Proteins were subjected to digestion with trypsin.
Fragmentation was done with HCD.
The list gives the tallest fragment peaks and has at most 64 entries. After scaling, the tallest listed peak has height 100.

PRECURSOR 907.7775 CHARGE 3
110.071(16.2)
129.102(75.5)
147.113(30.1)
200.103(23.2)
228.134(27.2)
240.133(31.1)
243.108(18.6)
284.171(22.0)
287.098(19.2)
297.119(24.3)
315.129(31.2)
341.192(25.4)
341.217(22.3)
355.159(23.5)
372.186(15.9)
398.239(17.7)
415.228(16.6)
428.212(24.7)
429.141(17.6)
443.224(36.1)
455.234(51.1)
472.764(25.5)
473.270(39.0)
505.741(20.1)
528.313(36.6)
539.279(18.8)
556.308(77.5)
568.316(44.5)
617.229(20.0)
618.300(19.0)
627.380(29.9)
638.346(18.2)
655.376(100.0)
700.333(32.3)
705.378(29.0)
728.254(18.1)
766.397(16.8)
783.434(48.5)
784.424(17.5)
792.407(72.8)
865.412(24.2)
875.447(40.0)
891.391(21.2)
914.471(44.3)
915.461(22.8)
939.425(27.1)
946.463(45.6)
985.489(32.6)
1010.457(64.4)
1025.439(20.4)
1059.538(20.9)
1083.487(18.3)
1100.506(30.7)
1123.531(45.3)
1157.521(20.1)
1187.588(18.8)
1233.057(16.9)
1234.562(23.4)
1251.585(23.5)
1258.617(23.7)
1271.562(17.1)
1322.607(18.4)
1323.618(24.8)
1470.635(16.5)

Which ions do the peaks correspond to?
y1 (147.11), y2 (284.17), y3 (341.19), y4 (455.23), y5 (568.32), y6 (705.38), y7 (792.41), y9^2 (505.74), b3 (372.19), b4 (443.22), b5 (556.31), b6 (655.38), b7 (783.43), b8 (914.47), b13^2 (700.33), y1-H2O (129.10), y8-CH4SO (875.45), b2-H2O (240.13), b3-NH3 (355.16), b5-NH3 (539.28), b6-NH3 (638.35), b7-NH3 (766.40), a4 (415.23), a5 (528.31), a6 (627.38), int QA (200.10), int VQ (228.13), int NQ (243.11), int DGN (287.10), int ENA-H2O (297.12), int ENA (315.13), int LVQ (341.22), int NALV (398.24), int ENAL (428.21), imm H (110.07)

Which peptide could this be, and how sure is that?
* KENALVQMADGNQAQLAM(ox)SHLNGHK | firm

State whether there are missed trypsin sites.
The peptide has 1, after K1.

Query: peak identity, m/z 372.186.
m/z 372.186 = b3; the first 3 residues (KEN), charge 1+.

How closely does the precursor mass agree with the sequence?
The mass error is -0.6 ppm, as the calculated m/z is 907.7780.